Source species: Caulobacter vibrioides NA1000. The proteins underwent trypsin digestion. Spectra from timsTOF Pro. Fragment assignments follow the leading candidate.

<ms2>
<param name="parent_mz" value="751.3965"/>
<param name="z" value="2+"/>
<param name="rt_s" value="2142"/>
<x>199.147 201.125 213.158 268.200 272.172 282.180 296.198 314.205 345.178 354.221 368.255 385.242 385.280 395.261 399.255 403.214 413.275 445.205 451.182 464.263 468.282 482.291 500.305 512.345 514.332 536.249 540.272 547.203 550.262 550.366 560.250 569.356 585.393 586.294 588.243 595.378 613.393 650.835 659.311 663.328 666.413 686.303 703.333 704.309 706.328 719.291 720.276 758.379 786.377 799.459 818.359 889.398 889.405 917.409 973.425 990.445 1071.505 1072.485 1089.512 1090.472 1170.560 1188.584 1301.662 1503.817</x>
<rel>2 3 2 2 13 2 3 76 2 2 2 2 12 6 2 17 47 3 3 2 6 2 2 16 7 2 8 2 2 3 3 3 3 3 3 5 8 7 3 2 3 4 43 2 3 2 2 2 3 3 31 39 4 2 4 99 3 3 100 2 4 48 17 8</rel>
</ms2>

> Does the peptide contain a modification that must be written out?
No modification to report.

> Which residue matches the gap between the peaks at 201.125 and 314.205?
The two peaks differ by 113.080; this matches leucine or isoleucine (L/I), residue mass 113.084.

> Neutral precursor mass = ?
1500.778 Da, calculated as (m/z − 1.00728) × 2.

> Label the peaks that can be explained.
272.172: y2 +PR; 403.214: y3 +M; 540.272: y4 +H; 703.333: y5 +Y; 818.359: y6 +D; 889.398: y7 +A; 445.205: y7(2+); 990.445: y8 +T; 1089.512: y9 +V; 1188.584: y10 +V; 1301.662: y11 +I; 201.125: b2 +SL; 314.205: b3 +I; 413.275: b4 +V; 512.345: b5 +V; 613.393: b6 +T; 799.459: b8 +AD; 686.303: y5-NH3; 973.425: y8-NH3; 1071.505: y9-H2O; 1072.485: y9-NH3; 536.249: y9-H2O(2+); 1170.560: y10-H2O; 296.198: b3-H2O; 395.261: b4-H2O; 595.378: b6-H2O; 666.413: b7-H2O; 385.280: a4; 585.393: a6; 213.158: int IV; 451.182: int TADY

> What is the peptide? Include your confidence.
* SLIVVTADYHMPR - 0.99

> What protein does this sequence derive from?
YdcF-like family protein (CCNA_02301, A0A0H3C9H1), residues 122 to 134.

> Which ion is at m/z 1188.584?
At m/z 1188.584 the ion is y10, which denotes the last 10 residues (VVTADYHMPR), charge 1+.